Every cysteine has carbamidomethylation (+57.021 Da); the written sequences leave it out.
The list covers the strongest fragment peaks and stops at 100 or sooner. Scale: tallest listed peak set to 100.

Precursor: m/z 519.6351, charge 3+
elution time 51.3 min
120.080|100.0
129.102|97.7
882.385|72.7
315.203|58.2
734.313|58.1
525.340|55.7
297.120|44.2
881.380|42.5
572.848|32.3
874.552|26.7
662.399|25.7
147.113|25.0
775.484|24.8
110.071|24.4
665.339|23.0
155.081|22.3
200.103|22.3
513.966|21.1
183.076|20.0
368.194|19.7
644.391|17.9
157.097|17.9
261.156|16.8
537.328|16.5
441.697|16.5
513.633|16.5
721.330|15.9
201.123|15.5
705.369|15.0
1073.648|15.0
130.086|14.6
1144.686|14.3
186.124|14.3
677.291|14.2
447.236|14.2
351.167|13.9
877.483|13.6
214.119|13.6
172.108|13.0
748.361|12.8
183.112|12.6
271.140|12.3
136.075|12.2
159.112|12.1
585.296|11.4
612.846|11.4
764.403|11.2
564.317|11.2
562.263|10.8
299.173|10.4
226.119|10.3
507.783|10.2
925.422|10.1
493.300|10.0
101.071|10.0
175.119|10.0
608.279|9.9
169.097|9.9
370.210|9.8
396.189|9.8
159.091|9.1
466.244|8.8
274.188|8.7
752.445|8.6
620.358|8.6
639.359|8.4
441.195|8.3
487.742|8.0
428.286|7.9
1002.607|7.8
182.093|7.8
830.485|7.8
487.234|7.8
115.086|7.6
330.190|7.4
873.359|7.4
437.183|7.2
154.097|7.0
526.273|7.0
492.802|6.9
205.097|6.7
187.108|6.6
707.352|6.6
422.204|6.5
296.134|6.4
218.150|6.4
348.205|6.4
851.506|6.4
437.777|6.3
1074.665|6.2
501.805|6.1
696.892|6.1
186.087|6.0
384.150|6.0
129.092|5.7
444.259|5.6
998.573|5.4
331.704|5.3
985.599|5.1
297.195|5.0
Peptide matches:
* QANVAAQVLHPLPAK (very high)
Formula: C70H117N21O19
Neutral mass: 1555.883 Da
Order not fixed by the main ion series: Q1-A2, N3-V4
Explained peaks:
a1: 101.071
imm H: 110.071
y1-H2O: 129.102
y1-NH3: 130.086
y1: 147.113
internal-PA: 169.097
a2: 172.108
b2-H2O: 182.093
b2-NH3: 183.076
internal-AN: 186.087
internal-NV-CO: 186.124
b2: 200.103
y2-NH3: 201.123
internal-NV: 214.119
y2: 218.150
internal-AAQ: 271.140
b3-H2O: 296.134
b3-NH3: 297.120
y3-H2O: 297.195
internal-AQV: 299.173
y3: 315.203
y6++: 331.704
internal-LHP: 348.205
internal-VAAQ: 370.210
b4-NH3: 396.189
y4: 428.286
y8++: 437.777
b5-H2O: 466.244
y9-NH3++: 493.300
y9++: 501.805
b10-H2O++: 507.783
parent-H2O+++: 513.633
parent-NH3+++: 513.966
y5: 525.340
y10++: 537.328
y11++: 572.848
b12-H2O++: 612.846
y6: 662.399
b7-H2O: 665.339
b14-H2O++: 696.892
b8-H2O: 764.403
y7: 775.484
y8: 874.552
b9-H2O: 877.483
y9: 1002.607
y10: 1073.648
y11: 1144.686

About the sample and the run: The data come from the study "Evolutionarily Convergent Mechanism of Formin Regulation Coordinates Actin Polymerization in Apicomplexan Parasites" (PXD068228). The specimen is from Toxoplasma gondii ME49. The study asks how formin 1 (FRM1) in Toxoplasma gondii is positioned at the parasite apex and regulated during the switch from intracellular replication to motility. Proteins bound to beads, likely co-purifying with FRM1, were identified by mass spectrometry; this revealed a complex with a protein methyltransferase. Proteolysis: trypsin. The spectra were recorded on Orbitrap Eclipse.